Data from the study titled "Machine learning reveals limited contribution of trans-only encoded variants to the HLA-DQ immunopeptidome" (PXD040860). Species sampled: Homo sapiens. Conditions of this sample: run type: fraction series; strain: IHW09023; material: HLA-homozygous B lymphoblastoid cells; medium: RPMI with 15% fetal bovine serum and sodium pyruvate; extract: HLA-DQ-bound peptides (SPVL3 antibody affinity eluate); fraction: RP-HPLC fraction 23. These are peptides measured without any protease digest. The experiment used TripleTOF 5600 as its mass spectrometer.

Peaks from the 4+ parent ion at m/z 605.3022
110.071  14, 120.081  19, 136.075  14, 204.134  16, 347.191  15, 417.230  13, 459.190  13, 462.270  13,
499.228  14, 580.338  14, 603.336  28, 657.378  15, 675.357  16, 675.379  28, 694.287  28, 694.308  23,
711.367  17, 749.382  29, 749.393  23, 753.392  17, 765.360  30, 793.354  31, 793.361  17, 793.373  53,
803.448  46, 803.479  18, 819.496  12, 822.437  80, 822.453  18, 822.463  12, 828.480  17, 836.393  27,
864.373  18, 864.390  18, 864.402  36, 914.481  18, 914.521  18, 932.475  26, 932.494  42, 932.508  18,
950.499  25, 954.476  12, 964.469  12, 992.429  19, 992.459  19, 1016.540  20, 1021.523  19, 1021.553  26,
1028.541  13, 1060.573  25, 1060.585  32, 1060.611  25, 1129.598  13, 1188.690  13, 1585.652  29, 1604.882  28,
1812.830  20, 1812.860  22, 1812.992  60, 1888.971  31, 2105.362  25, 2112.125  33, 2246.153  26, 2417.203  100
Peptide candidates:
- DGDEIFHVDMAKKETVWRLE (confidence 0.99)
Error: +4.6 ppm
From protein: HLA class II histocompatibility antigen, DR alpha chain (HLA-DRA, P01903)
Location: 52-71
Species: Homo sapiens
Neutral mass: 2417.180 Da
Residues whose order the peaks leave open: D1-G2, D3-I5, F6-H7, D9-A11, T15-V16, R18-E20
Fragment ions: 110.071 = Imm-H; 120.081 = Imm-F; 417.230 = y3; 499.228 = int FHVD; 603.336 = y4; 749.382 = y18(3+); 753.392 = y12(2+); 803.448 = y6; 914.481 = y7-H2O; 932.475 = y7; 992.459 = b17-H2O(2+); 1060.573 = y8; 1188.690 = y9; 1604.882 = y13; 1888.971 = y15; 2246.153 = y18